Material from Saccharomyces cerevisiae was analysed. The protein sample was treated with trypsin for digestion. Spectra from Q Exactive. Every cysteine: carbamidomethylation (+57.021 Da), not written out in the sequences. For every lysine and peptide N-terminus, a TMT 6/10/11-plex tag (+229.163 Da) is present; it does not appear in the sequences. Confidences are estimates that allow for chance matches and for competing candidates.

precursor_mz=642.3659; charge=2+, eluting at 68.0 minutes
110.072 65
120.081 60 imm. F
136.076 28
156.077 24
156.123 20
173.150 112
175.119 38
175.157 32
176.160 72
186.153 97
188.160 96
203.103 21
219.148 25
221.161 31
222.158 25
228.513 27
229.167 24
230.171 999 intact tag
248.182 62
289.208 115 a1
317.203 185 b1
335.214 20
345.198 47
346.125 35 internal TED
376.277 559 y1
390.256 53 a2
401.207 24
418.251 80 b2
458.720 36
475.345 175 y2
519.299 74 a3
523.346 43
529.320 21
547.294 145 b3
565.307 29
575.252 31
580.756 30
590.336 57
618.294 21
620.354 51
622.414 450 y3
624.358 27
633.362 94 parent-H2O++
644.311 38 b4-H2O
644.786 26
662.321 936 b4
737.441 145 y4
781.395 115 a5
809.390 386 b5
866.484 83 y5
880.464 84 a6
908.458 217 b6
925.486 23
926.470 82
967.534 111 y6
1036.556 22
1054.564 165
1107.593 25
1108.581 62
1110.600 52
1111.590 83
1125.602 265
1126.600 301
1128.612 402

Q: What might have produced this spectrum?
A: STEDFVK (almost certain, 99%)

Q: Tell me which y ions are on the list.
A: y1, y2, y3, y4, y5 and y6.